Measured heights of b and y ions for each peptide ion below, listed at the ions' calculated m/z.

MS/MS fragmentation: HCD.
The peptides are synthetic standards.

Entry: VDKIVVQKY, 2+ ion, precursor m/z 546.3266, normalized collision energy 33
182.081 = 32 y1,
215.103 = 22 b2,
310.176 = 100 y2,
343.198 = 43 b3,
438.235 = 19 y3,
439.279 = 61 y7++,
455.790 = 2 b8++,
456.282 = 92 b4,
496.792 = 40 y8++,
537.303 = 48 y4,
555.350 = 67 b5,
636.372 = 97 y5,
654.419 = 35 b6,
749.456 = 61 y6,
782.477 = 19 b7,
877.551 = 26 y7,
910.572 = 3 b8,
992.578 = 24 y8

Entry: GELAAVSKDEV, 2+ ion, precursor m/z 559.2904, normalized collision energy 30
118.086 = 22 y1,
187.071 = 70 b2,
300.155 = 99 b3,
362.156 = 4 y3,
371.193 = 47 b4,
442.230 = 57 b5,
466.258 = 6 y9++,
490.251 = 26 y4,
577.283 = 87 y5,
676.351 = 63 y6,
747.388 = 100 y7,
818.425 = 72 y8,
871.452 = 8 b9,
931.509 = 15 y9,
1000.495 = 18 b10

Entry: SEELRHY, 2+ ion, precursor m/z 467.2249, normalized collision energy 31
182.081 = 20 y1,
217.082 = 47 b2,
319.140 = 17 y2,
346.124 = 9 b3,
359.188 = 13 y5++,
376.688 = 9 b6++,
423.709 = 14 y6++,
475.241 = 24 y3,
588.325 = 45 y4,
615.310 = 22 b5,
717.368 = 100 y5,
752.369 = 10 b6,
846.410 = 15 y6

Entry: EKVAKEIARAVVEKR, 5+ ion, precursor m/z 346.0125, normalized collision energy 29
152.111 = 5 y2++,
175.119 = 83 y1,
216.632 = 3 y3++,
258.145 = 6 b2,
266.166 = 10 y4++,
286.515 = 3 y7+++,
303.214 = 100 y2,
310.194 = 15 y8+++,
315.700 = 3 y5++,
347.889 = 24 y9+++,
351.219 = 17 y6++,
357.213 = 7 b3,
366.221 = 2 b10+++,
390.903 = 8 y10+++,
399.243 = 3 b11+++,
429.269 = 7 y7++,
432.257 = 74 y3,
433.602 = 22 y11+++,
457.281 = 16 y12+++,
464.788 = 62 y8++,
490.303 = 4 y13+++,
513.309 = 8 b9++,
521.330 = 33 y9++,
531.325 = 33 y4,
548.827 = 2 b10++,
556.345 = 1 b5,
585.851 = 44 y10++,
598.362 = 4 b11++,
630.393 = 3 y5,
649.899 = 3 y11++,
685.417 = 2 y12++,
701.430 = 3 y6

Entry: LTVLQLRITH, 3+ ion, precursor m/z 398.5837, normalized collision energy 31
156.077 = 100 y1,
215.139 = 18 b2,
257.124 = 13 y2,
314.207 = 3 b3,
370.208 = 3 y3,
384.230 = 19 y6++,
440.772 = 75 y7++,
490.306 = 33 y8++,
526.310 = 13 y4,
540.830 = 19 y9++,
639.394 = 33 y5,
767.452 = 57 y6,
824.535 = 12 b7,
880.536 = 55 y7,
979.605 = 1 y8

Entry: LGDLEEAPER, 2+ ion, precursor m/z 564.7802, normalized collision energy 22
171.113 = 17 b2,
175.119 = 6 y1,
286.140 = 61 b3,
399.224 = 28 b4,
401.214 = 61 y3,
422.214 = 6 y7++,
472.251 = 61 y4,
479.727 = 11 y8++,
508.238 = 6 y9++,
528.266 = 36 b5,
601.294 = 100 y5,
657.309 = 19 b6,
728.346 = 22 b7,
730.337 = 100 y6,
843.421 = 25 y7,
958.448 = 25 y8,
1015.469 = 28 y9

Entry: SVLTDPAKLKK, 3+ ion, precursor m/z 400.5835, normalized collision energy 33
147.113 = 20 y1,
187.108 = 32 b2,
275.208 = 10 y2,
342.742 = 58 y6++,
388.292 = 12 y3,
400.255 = 12 y7++,
450.779 = 18 y8++,
507.321 = 18 y9++,
516.387 = 12 y4,
587.424 = 15 y5,
684.477 = 100 y6,
799.504 = 30 y7,
900.551 = 20 y8

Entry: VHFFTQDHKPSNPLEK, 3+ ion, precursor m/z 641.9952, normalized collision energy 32
147.113 = 14 y1,
237.135 = 100 b2,
276.155 = 11 y2,
384.203 = 29 b3,
456.761 = 3 y8++,
486.292 = 20 y4,
525.291 = 14 y9++,
570.783 = 9 b9++,
600.335 = 3 y5,
697.357 = 14 y12++,
719.847 = 3 b12++,
770.891 = 20 y13++,
784.420 = 77 y7,
844.426 = 77 y14++,
875.405 = 6 b7,
912.515 = 11 y8,
1049.574 = 6 y9